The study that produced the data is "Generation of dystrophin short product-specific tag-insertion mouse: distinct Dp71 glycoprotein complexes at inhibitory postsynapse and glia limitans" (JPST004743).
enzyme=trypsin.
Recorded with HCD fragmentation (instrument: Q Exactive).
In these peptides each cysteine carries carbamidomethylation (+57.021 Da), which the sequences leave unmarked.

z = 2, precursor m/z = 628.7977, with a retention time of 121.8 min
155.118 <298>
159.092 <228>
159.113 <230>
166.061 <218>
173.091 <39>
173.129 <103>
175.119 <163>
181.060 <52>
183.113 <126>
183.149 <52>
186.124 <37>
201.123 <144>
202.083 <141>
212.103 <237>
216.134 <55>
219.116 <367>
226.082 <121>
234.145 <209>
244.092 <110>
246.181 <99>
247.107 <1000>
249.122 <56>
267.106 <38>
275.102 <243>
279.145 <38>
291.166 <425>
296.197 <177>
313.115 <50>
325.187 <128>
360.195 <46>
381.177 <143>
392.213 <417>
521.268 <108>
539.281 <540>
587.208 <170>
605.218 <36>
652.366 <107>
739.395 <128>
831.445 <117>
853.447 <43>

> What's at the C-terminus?
Lysine (K).

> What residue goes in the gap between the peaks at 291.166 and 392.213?
Peak-to-peak difference 101.047; matches threonine (T), residue mass 101.048.

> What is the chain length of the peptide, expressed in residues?
11 residues in total.

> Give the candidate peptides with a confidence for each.
[Gln->pyro-Glu]-QYENSIFTGSK - 0.99

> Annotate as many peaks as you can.
173.129 = internal SI-CO, 183.113 = internal SI-H2O, 201.123 = internal SI, 202.083 = internal NS, 216.134 = y2-H2O+, 226.082 = internal EN-H2O, 234.145 = y2+, 244.092 = internal EN, 247.107 = a2+, 249.122 = internal FT, 275.102 = b2+, 291.166 = y3+, 392.213 = y4+, 521.268 = y5-H2O+, 539.281 = y5+, 587.208 = b5-H2O+, 605.218 = b5+, 652.366 = y6+, 739.395 = y7+, 853.447 = y8+

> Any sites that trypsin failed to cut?
No, none.

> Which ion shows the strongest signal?
The ion observed at m/z 247.107 is a2+. It represents the first 2 residues (QY), charge 1+, minus CO.